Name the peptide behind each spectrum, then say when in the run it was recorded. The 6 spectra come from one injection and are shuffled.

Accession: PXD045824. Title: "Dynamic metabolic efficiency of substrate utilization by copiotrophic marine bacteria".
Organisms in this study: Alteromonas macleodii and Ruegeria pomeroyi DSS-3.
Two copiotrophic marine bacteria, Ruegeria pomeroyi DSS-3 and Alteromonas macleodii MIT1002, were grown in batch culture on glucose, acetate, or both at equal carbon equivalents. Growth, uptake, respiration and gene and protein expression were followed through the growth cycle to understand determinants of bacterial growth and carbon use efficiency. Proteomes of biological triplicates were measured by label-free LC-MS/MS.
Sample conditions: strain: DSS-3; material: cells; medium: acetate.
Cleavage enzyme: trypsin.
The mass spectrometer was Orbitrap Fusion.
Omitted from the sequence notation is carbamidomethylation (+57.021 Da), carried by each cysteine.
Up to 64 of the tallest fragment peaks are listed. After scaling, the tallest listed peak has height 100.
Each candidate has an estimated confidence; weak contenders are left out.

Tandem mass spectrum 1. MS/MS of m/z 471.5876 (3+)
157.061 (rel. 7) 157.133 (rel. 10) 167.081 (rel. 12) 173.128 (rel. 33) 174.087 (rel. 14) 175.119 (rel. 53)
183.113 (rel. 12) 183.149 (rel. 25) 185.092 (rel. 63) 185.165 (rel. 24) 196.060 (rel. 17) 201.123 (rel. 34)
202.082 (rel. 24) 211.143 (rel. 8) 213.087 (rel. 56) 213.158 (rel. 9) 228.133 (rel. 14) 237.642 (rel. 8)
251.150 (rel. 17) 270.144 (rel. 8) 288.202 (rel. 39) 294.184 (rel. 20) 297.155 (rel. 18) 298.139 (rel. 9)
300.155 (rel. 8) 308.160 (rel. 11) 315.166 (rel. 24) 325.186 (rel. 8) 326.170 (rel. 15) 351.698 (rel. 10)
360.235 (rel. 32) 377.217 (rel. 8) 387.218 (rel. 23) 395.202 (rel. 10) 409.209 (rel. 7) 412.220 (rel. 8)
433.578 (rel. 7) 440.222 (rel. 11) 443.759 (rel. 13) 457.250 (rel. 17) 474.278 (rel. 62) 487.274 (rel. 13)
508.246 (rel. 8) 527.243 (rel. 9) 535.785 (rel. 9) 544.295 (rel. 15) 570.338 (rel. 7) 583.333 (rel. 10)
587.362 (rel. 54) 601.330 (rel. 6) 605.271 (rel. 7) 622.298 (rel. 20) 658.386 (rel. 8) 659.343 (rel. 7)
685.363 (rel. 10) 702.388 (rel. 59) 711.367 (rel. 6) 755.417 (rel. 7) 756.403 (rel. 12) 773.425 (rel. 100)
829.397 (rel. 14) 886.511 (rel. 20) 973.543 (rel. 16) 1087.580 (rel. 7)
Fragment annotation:
y1 +R	175.12
y3 +GK	360.24
y4 +N	474.28
y4^2+	237.64
y5 +L	587.36
y5^2+	294.18
y6 +D	702.39
y6^2+	351.70
y7 +A	773.43
y7^2+	387.22
y8 +L	886.51
y8^2+	443.76
y9 +S	973.54
y9^2+	487.27
y10 +N	1087.58
y10^2+	544.30
b2 +DP	213.09
b3 +I	326.17
b5 +NS	527.24
b7 +LA	711.37
y4-NH3	457.25
y5-NH3	570.34
y6-NH3	685.36
y7-H2O	755.42
y7-NH3	756.40
y10-NH3^2+	535.79
b3-H2O	308.16
a2	185.09
int(SL-CO)	173.13
int(NS-CO)	174.09
int(SL-H2O)	183.11
int(PI-CO)	183.15
int(SL)	201.12
int(NS)	202.08
int(PI)	211.14
int(IN)	228.13
int(INS-H2O)	297.16
int(LAD)	300.16
int(INS)	315.17
int(PIN)	325.19
int(PINS)	412.22
Peptide: DPINSLADLNGKR 99%
tR = 77.3 min

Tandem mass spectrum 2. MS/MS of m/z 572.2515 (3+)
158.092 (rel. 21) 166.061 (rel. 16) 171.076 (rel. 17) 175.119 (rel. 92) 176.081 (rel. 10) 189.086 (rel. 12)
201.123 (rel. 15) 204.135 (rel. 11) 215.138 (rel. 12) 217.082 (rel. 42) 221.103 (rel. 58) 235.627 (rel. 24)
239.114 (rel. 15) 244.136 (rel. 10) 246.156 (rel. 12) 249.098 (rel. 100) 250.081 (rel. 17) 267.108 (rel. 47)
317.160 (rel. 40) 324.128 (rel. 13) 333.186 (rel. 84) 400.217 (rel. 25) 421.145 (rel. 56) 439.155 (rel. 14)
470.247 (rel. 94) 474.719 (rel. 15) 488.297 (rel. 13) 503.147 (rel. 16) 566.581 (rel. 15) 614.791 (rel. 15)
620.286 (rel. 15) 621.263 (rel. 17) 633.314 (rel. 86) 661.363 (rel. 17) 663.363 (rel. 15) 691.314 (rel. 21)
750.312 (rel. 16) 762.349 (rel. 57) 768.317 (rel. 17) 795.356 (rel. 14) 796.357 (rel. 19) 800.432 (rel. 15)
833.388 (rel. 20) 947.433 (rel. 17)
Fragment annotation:
y1 +R	175.12
y2 +A	246.16
y3 +S	333.19
y4 +H	470.25
y4^2+	235.63
y5 +Y	633.31
y5^2+	317.16
y6 +E	762.35
y7 +A	833.39
y8 +N	947.43
b2 +EH	267.11
b3 +G	324.13
b4 +D	439.16
b7 +LSE	768.32
y1-NH3	158.09
b2-H2O	249.10
b4-H2O	421.15
b6-H2O	621.26
b7-H2O	750.31
a2	239.11
p-NH3^3+	566.58
int(SE-CO)	189.09
int(LS)	201.12
int(SE)	217.08
Peptide: EHGDLSENAEYHSAR 99%
tR = 40.5 min

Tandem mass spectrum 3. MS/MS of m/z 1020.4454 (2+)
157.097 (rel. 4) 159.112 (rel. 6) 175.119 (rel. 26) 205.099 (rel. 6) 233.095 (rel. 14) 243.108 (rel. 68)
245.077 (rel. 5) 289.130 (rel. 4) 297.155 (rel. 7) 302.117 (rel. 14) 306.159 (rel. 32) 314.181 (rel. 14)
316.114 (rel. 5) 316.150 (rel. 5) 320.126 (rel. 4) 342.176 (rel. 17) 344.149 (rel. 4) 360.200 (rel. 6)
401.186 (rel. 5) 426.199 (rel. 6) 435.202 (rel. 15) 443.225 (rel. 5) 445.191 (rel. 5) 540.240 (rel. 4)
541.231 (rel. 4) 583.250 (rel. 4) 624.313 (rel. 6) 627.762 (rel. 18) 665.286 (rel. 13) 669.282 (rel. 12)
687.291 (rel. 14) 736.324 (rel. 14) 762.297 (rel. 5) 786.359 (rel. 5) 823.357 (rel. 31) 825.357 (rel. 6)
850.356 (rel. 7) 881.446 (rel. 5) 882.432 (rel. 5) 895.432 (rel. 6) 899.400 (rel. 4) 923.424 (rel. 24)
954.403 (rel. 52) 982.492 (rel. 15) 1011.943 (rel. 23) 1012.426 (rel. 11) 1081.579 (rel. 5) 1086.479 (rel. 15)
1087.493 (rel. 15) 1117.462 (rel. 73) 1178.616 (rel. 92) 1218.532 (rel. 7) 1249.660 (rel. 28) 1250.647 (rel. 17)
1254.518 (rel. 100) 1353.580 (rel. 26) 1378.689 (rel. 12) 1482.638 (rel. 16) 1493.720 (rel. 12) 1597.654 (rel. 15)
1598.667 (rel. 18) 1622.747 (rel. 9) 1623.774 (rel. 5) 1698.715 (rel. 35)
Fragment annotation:
y1 +R	175.12
y2 +M	306.16
y3 +E	435.20
y5 +TE	665.29
y6 +A	736.32
y7 +S	823.36
y8 +M	954.40
y9 +Y	1117.46
y10 +H	1254.52
y10^2+	627.76
y11 +V	1353.58
y12 +E	1482.64
y13 +D	1597.65
y14 +T	1698.72
y15^2+ +V	899.40
b3 +GGQ	243.11
b4 +V	342.18
b5 +T	443.23
b7 +DE	687.29
b8 +V	786.36
b9 +H	923.42
b10 +Y	1086.48
y2-NH3	289.13
b5-NH3	426.20
b6-H2O	540.24
b6-NH3	541.23
b7-H2O	669.28
a4	314.18
p-NH3^2+	1011.94
int(DE)	245.08
int(VTD)	316.15
int(VTDE)	445.19
y13 isotope	1598.67
Peptide: GGQVTDEVHYMSATEEMR 99%
tR = 78.4 min

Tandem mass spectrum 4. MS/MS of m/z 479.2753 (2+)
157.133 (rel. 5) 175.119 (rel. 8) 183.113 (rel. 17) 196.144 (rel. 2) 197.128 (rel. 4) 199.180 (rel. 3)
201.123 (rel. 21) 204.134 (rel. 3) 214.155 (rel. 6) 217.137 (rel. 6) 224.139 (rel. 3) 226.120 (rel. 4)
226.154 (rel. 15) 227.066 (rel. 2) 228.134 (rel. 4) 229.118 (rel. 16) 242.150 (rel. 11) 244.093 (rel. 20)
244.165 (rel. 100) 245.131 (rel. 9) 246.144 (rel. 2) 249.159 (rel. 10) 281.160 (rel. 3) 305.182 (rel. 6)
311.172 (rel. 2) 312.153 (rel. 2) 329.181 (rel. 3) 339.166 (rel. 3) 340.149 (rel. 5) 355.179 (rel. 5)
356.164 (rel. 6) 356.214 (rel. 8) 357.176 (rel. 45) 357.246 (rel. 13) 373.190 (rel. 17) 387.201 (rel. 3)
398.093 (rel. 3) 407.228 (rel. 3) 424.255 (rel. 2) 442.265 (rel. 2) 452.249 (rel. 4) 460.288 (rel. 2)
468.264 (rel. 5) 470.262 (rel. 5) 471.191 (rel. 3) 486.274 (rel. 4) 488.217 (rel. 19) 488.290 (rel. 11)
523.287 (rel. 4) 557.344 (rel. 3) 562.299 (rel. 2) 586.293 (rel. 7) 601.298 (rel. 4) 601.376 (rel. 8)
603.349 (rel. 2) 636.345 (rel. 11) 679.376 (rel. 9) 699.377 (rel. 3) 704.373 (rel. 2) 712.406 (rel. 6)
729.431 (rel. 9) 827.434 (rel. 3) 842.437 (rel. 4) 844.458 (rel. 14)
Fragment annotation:
y2 +PK	244.17
y3 +I	357.25
y4 +M	488.29
y5 +I	601.38
y6 +Q	729.43
y7 +D	844.46
b2 +LD	229.12
b3 +Q	357.18
b4 +I	470.26
b5 +M	601.30
y2-H2O	226.15
y6-NH3	712.41
y7-NH3	827.43
b3-H2O	339.17
b3-NH3	340.15
b4-H2O	452.25
a2	201.12
a3	329.18
a4	442.27
int(QI-CO)	214.16
int(IM-CO)	217.14
int(QI)	242.15
int(DQ)	244.09
int(IM)	245.13
int(QIM)	373.19
int(QIMI)	486.27
int(DQIM)	488.22
Peptide: LDQIMIPK 99%
Likely interfering peptide: IYGVAFTGK [z=2] - y2 204.13, y3 305.18, y5 523.29, y7 679.38, y8 842.44
tR = 77.3 min

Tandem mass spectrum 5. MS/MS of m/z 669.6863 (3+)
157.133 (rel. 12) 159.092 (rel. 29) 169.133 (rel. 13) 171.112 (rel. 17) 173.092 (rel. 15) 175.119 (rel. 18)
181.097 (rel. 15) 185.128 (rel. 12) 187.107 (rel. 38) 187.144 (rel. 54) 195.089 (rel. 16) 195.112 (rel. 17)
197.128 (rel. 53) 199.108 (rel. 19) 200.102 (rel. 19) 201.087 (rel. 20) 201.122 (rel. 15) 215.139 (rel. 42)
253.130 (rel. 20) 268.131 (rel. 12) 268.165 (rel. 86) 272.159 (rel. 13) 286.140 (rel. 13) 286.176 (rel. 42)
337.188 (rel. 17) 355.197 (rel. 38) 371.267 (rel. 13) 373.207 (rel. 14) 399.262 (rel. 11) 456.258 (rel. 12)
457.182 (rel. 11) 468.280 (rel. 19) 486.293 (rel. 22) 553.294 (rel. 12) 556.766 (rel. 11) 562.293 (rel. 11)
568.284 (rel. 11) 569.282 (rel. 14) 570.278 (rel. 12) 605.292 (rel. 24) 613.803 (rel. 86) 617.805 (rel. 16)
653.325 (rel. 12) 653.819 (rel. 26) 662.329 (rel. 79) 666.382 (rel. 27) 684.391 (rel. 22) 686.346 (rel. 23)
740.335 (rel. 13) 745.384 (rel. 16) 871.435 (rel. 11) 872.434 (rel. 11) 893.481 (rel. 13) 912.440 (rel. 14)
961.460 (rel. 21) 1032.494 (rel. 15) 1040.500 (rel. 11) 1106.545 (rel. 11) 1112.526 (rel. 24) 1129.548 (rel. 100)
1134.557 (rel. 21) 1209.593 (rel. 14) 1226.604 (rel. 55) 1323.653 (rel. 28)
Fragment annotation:
y6	745.38
y8 +TD	961.46
y9 +A	1032.49
y10 +P	1129.55
y11 +P	1226.60
y11^2+	613.80
y12 +P	1323.65
y12^2+	662.33
b2 +LT	215.14
b3 +A	286.18
b4 +L	399.26
b5 +S	486.29
b7 +PT	684.39
y2-H2O	200.10
y2-NH3	201.09
y10-NH3	1112.53
y10-NH3^2+	556.77
y11-NH3^2+	605.29
y12-H2O^2+	653.33
y12-NH3^2+	653.82
b2-H2O	197.13
b3-H2O	268.17
b5-H2O	468.28
b7-H2O	666.38
a2	187.14
a4	371.27
int(AL-CO)	157.13
int(PT-CO)	171.11
int(TA)	173.09
int(PT-H2O)	181.10
int(AL)	185.13
int(PP)	195.11
int(PT)	199.11
int(LS)	201.12
int(SPT-H2O)	268.13
int(ALS)	272.16
int(SPT)	286.14
int(TALS)	373.21
Peptide: LTALSPTPPPATDRIEEQA 99%
tR = 81.3 min

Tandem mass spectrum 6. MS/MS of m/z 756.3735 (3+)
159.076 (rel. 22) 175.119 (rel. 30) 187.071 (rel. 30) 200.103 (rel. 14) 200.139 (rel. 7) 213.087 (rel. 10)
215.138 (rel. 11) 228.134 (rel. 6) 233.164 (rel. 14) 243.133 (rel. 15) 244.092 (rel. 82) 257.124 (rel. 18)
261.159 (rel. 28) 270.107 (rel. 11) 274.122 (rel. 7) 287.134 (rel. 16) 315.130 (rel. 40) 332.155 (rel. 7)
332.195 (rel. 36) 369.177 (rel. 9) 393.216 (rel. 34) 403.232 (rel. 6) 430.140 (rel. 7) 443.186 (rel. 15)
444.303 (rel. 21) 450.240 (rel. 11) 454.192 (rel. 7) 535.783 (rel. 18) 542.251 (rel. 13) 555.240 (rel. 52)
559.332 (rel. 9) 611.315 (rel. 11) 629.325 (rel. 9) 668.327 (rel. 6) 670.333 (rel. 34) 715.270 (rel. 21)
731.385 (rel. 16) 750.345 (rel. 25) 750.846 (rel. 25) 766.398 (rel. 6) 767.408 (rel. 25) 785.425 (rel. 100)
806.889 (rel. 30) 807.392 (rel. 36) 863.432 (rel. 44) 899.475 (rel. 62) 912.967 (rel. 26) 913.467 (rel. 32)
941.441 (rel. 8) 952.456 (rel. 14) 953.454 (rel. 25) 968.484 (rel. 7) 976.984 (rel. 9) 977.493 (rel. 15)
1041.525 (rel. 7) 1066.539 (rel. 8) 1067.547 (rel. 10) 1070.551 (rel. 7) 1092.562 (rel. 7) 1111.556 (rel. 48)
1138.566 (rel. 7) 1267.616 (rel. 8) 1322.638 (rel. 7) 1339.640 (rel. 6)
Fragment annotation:
y1 +R	175.12
y3 +IR	444.30
y4 +D	559.33
y6 +PE	785.43
y6^2+	393.22
y9 +VAD	1070.55
y9^2+	535.78
y12^2+ +PGD	670.33
y13^2+ +C	750.35
y14^2+ +L	806.89
y15^2+ +I	863.43
y16^2+ +V	912.97
b2 +DA	187.07
b3 +G	244.09
b4 +A	315.13
b5 +Q	443.19
b6 +V	542.25
y6-H2O	767.41
y12-NH3	1322.64
y17-NH3^2+	968.48
a2	159.08
a4	287.13
int(AQ)	200.10
int(QV-CO)	200.14
int(DP)	213.09
int(QV)	228.13
int(GAQ)	257.12
int(PGD)	270.11
int(LC)	274.12
int(PGDV)	369.18
int(CPGD)	430.14
int(PGDVAD)	555.24
int(PEDIR)	611.32
y13^2+ isotope	750.85
y14^2+ isotope	807.39
y16^2+ isotope	913.47
Peptide: DAGAQVILCPGDVADPEDIRR 99%
tR = 91.3 min